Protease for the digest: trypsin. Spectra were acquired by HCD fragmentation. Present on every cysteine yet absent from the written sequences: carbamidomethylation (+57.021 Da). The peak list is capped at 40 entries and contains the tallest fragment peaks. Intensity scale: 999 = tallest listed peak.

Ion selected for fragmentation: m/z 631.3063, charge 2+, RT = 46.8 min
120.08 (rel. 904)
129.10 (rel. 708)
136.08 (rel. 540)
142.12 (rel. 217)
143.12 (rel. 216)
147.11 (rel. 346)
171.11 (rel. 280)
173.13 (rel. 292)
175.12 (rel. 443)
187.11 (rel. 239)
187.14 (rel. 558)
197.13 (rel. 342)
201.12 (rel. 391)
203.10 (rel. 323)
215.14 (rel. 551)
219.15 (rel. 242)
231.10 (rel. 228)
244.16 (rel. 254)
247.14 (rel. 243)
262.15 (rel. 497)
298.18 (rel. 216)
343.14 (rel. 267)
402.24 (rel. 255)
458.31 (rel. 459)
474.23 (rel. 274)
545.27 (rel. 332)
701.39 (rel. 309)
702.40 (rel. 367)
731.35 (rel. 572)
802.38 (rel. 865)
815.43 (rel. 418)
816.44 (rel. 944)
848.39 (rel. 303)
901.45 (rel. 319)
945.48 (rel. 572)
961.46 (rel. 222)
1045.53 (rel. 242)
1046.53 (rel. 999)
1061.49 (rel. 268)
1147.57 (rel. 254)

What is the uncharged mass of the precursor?
Using (m/z − 1.00728) × 2, the mass is 1260.598 Da.

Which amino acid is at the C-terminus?
R (arginine).

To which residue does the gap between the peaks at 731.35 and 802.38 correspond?
Observed difference: 71.03. Matching residue: alanine (A). Residue mass: 71.04.

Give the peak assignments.
a2: 173.13
y1: 175.12
b2: 201.12
y2: 262.15
b3-H2O: 343.14
y4: 474.23
y5: 545.27
y6: 731.35
y7: 802.38
y8: 901.45
y9: 1061.49

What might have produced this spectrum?
VTCVAWAPDSR
Estimated probability: 0.99

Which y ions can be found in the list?
y1, y2, y4, y5, y6, y7, y8 and y9.

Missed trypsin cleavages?
Missed cleavages: none.